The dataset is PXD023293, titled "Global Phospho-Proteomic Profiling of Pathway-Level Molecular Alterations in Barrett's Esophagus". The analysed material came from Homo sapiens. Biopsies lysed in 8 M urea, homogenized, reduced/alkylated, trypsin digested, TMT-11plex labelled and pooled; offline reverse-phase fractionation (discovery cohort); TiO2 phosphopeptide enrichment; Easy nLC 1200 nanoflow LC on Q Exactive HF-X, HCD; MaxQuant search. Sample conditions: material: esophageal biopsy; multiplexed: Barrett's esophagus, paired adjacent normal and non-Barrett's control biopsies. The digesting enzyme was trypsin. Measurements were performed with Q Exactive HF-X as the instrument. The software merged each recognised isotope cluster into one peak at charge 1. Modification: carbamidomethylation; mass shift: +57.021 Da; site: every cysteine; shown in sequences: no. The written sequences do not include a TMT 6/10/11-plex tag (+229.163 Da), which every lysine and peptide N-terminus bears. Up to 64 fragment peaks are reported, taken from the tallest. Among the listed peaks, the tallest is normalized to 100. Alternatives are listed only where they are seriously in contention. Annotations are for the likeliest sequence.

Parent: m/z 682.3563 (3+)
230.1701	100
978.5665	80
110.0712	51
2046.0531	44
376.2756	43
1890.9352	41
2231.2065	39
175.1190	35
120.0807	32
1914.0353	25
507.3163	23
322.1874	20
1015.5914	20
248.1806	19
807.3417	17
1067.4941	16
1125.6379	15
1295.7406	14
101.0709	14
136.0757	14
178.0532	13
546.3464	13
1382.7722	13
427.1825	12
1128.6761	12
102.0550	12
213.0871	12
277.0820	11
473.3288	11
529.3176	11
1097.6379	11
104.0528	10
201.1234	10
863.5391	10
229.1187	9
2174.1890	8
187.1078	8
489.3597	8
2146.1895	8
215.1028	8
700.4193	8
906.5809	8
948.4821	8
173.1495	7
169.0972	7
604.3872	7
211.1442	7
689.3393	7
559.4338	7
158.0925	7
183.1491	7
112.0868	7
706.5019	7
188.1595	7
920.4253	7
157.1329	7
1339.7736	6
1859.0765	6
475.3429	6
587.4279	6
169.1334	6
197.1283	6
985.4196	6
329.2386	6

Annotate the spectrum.
175.1190 -> y(1) +R | 807.3417 -> y(7) | 920.4253 -> y(8) +L | 1067.4941 -> y(9) +F | 587.4279 -> b(1) +K | 863.5391 -> b(3) +FE | 978.5665 -> b(4) +D | 1125.6379 -> b(5) +F | 1295.7406 -> b(7) +LG | 1382.7722 -> b(8) +S | 158.0925 -> y(1)-NH3 | 559.4338 -> a(1) | 706.5019 -> a(2) | 1097.6379 -> a(5) | 102.0550 -> imm E | 104.0528 -> imm M | 112.0868 -> imm R-NH3 | 120.0807 -> imm F | 230.1701 -> tag ion

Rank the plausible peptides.
KFEDFLGSMENNR
Probability: 99%

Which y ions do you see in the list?
y1, y7, y8 and y9.

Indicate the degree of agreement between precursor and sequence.
That is an error of +0.8 ppm, since the calculated m/z is 682.3557.

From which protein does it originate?
Spectrin beta chain, erythrocytic (SPTB, P11277), residues 1209 to 1221.

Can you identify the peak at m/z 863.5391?
The m/z 863.5391 peak is b(3), meaning the first 3 residues (KFE), charge 1+.